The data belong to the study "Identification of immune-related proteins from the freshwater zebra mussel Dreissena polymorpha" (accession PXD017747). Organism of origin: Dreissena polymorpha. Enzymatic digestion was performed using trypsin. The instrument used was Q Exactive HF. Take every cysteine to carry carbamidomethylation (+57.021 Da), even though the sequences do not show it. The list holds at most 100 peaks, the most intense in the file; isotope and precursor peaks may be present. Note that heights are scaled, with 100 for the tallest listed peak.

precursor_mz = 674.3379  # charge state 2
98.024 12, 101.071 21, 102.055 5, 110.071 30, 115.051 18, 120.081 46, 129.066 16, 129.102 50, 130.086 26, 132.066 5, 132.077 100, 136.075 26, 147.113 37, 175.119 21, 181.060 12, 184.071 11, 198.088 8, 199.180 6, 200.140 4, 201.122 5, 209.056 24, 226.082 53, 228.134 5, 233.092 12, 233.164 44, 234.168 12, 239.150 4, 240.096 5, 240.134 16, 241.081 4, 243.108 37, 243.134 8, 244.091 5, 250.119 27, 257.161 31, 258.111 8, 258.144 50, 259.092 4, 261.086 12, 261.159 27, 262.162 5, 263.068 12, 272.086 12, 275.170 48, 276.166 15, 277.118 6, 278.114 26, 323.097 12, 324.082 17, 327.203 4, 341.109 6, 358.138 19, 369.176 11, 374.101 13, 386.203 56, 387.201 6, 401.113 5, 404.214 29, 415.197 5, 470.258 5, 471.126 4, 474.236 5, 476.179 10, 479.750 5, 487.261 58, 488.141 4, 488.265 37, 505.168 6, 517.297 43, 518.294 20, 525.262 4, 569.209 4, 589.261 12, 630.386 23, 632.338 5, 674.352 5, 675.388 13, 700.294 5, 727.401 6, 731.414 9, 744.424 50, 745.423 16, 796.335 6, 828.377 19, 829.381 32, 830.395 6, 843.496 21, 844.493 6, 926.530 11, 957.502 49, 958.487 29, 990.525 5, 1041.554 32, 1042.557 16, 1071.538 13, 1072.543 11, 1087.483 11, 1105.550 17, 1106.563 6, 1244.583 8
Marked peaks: 101.071 immonium Q, 102.055 immonium E, 129.102 y1-H2O, 130.086 y1-NH3, 147.113 y1, 226.082 b2-NH3, 243.108 b2, 257.161 y2-H2O, 258.144 y2-NH3, 275.170 y2, 327.203 int(VNL), 341.109 b3-NH3, 358.138 b3, 386.203 y3-H2O, 404.214 y3, 470.258 int(NLLE), 474.236 int(M(ox)VNL), 476.179 int(DM(ox)VN), 487.261 y8-NH3^2, 488.141 b4-NH3, 505.168 b4, 517.297 y4, 630.386 y5, 727.401 y6-NH3, 744.424 y6, 745.423 y6 isotope, 843.496 y7, 844.493 y7 isotope, 926.530 y8-CH4SO, 990.525 y8, 1041.554 y9-CH4SO, 1042.557 y9-CH4SO isotope, 1105.550 y9
Plausible peptides:
* NQDM(ox)VNLLEQK | good
Modifications: oxidation on M4; Molecular formula: C55H94N16O21S; Calculated mass: 1346.6500 Da; Error: +8.3 ppm; Matched intensity: 45%; Bond coverage: 9 of 10; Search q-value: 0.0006; Neutral mass: 1346.661 Da; Order taken from the database: N1-Q2